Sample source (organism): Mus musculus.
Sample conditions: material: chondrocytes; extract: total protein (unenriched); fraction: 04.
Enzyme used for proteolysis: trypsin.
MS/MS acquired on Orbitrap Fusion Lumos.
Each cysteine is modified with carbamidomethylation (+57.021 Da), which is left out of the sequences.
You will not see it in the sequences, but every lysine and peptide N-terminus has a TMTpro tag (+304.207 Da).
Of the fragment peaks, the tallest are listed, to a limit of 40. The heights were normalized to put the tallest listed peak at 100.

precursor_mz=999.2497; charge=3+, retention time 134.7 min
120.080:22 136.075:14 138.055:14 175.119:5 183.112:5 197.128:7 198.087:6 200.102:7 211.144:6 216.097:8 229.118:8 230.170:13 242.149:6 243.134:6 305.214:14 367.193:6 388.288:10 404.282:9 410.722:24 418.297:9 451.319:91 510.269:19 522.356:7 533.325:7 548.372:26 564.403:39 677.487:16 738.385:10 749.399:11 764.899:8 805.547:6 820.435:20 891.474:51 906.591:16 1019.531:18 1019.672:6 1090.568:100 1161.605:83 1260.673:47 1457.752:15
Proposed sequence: VETDAAQAAVQSAFAVLLTQLIK
ID confidence: 0.99
Modifications: only the fixed ones
Cleavages seen: 15 of 22
Source protein: Cyclin-dependent kinase 13 (Cdk13, Q69ZA1)
Measured neutral mass: 2994.727 Da
Peak assignments:
Imm-F 120.080
internal-QS-H2O 198.087
internal-AQ 200.102
internal-QS 216.097
internal-QL 242.149
intact tag 305.214
b(1) 404.282
y(1) 451.319
b(2) 533.325
y(2) 564.403
y(3) 677.487
b(4) 749.399
y(4) 805.547
b(5) 820.435
b(6) 891.474
y(5) 906.591
b(7) 1019.531
y(6) 1019.672
b(8) 1090.568
b(9) 1161.605
b(10) 1260.673
b(12)-H2O 1457.752